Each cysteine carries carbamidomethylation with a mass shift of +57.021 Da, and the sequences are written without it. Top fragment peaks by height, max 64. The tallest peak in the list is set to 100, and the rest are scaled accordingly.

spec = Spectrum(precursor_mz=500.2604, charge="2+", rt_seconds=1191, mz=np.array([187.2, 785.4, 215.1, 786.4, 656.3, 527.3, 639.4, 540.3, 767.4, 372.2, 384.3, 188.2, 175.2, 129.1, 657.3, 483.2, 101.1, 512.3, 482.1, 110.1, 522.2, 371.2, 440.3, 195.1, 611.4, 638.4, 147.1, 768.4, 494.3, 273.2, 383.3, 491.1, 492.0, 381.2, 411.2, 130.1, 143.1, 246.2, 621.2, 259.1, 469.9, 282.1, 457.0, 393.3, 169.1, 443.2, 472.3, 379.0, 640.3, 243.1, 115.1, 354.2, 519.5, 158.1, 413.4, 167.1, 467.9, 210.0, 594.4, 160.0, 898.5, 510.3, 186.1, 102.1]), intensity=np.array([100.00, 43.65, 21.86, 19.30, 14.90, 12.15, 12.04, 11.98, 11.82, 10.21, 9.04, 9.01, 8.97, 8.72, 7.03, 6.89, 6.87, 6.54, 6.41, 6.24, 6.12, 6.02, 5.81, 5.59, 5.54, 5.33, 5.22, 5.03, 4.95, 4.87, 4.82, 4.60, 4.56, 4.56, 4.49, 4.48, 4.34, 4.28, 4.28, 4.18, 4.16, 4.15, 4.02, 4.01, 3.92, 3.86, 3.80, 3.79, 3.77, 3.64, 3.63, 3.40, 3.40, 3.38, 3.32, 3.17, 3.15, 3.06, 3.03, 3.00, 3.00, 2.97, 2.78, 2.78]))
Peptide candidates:
#1 TLEESGHVK [0.99]
Molecular formula: C42H70N12O16
Theoretical neutral mass: 998.5033 Da
Mass error: +3.0 ppm
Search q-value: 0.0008
From protein: Uncharacterized protein (Tb03.26J7.740, Q580J9)
Species: Trypanosoma brucei
Observed mass: 998.506 Da
Order not shown by the fragments: none
Peak labels: a2 = 187.2, y7 = 785.4, b2 = 215.1, y7 iso1 = 786.4, y6 = 656.3, y5 = 527.3, y6-NH3 = 639.4, y7-H2O = 767.4, y7-H2O++ = 384.3, y1-H2O = 129.1, y6 iso1 = 657.3, imm H = 110.1, y4 = 440.3, y1 = 147.1, y3 = 383.3, y2 = 246.2, y6-NH3 iso1 = 640.3, y8 = 898.5, y5-NH3 = 510.3

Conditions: The sample material stems from Trypanosoma brucei. The sample: strain: procyclic form 29-13; material: mitochondrial extract; extract: streptavidin pulldown of biotinylated proteins; genotype: RESC6-TurboID, RESC14 RNAi. The digest was prepared with trypsin. MS instrument: Orbitrap Fusion Lumos | fragmentation: HCD. Expect fragment mass errors of up to 0.5 m/z.